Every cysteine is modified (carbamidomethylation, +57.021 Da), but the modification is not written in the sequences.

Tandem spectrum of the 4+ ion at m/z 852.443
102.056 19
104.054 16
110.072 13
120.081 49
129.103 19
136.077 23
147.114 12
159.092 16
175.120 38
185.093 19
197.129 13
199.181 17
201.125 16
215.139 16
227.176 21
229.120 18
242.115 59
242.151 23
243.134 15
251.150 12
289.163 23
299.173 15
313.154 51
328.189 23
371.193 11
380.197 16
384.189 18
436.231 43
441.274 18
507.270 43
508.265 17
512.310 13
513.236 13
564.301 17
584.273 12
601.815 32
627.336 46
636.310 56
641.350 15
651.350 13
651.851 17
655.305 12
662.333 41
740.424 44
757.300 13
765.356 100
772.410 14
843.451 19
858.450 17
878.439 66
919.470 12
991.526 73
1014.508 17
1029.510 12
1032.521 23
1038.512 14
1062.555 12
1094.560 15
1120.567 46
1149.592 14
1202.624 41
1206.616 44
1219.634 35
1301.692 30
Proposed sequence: LHTYFPVSSLGVLQEDSSNIVELLEEAFNR [confident, 99%]
Modified residues: none
Share of listed intensity explained: 64%
Precursor neutral mass: 3405.743 Da
Order taken from the database: L1-H2, T3-F5, L10-G11, L13-I20
What each peak is:
  765.356 y6
  991.526 y8
  878.439 y7
  636.310 y5
  120.081 immonium F
  1120.567 y9
  436.231 y3
  507.270 y4
  1202.624 b11
  662.333 b5
  175.120 y1
  1219.634 y10
  601.815 b11 2+
  1301.692 b12
  136.077 immonium Y
  1032.521 b9
  242.151 LQ internal
  289.163 y2
  227.176 LL internal
  102.056 immonium E
  229.120 VE internal
  564.301 b10-H2O 2+
  858.450 b7
  199.181 LL-CO internal
  651.851 b12 2+ isotope
  1014.508 b9-H2O
  215.139 EL-CO internal
  380.197 b6 2+
  201.125 SL internal
  243.134 EL internal
  1094.560 b20 2+
  197.129 PV internal
  110.072 immonium H
  651.350 b12 2+
  251.150 b2
  371.193 b6-H2O 2+

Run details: Organism(s): Homo sapiens. Experimental condition: material: cell line; clinical group: cervical cancer; strain: ME180C13. The peptides result from digestion with trypsin. Fragmentation used: HCD.